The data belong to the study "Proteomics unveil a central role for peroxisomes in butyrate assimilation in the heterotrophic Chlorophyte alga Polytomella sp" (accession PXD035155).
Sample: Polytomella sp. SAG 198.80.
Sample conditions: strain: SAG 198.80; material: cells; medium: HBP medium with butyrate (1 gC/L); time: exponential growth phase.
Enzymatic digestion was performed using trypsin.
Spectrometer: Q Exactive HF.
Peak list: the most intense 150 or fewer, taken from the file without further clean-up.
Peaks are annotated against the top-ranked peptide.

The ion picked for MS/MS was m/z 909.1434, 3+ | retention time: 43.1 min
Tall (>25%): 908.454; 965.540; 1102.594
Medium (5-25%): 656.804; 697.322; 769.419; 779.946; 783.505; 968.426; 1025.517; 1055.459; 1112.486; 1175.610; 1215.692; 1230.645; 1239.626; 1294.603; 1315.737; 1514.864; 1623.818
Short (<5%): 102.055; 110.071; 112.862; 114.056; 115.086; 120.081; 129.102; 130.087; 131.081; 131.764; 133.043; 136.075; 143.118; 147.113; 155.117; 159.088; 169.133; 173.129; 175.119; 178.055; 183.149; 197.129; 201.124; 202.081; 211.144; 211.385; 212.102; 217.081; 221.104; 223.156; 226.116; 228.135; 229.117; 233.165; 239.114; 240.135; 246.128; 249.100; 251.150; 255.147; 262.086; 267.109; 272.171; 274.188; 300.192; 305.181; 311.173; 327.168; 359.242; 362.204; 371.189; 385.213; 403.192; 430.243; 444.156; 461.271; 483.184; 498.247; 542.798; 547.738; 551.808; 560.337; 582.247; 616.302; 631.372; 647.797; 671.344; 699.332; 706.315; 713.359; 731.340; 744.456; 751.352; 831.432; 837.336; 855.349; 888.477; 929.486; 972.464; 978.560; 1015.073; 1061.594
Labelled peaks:
175.119,y1 +R
272.171,y2 +P
430.243,y4 +SA
769.419,y7 +PLE
385.213,y7++
965.540,y9 +PV
1102.594,y10 +H
551.808,y10++
1215.692,y11 +L
1514.864,y14 +TVV
1015.073,y20++
267.109,b2 +HE
483.184,b4 +SE
582.247,b5 +V
855.349,b8 +DSA
968.426,b9 +L
1055.459,b10 +S
1112.486,b11 +G
656.804,b13++ +VT
1623.818,b16 +VVL
929.486,b18++ +HP
255.147,y2-NH3
542.798,y10-H2O++
249.100,b2-H2O
837.336,b8-H2O
547.738,b11-H2O++
1294.603,b13-H2O
647.797,b13-H2O++
697.322,b14-H2O++
239.114,a2
169.133,int. PV-CO
173.129,int. LS-CO
183.149,int. PL-CO
197.129,int. PV
201.124,int. LS
211.144,int. PL
217.081,int. ES
223.156,int. LH-CO
229.117,int. EV
251.150,int. LH
300.192,int. VTV
102.055,Imm-E
110.071,Imm-H
Ranked matches:
1. HESEVDSALSGVTVVLHPVPLESAPR, 99%
Modifications: none
Elemental formula: C119H193N33O40
Calculated monoisotopic mass: 2724.4083 Da
Precursor mass error: +0.0 ppm
Intensity explained: 65%
Backbone bonds with an ion: 18 of 25
Observed mass: 2724.408 Da
Residues the ladder does not order: H1-E2, S3-E4, S7-A8, P20-E22, S23-A24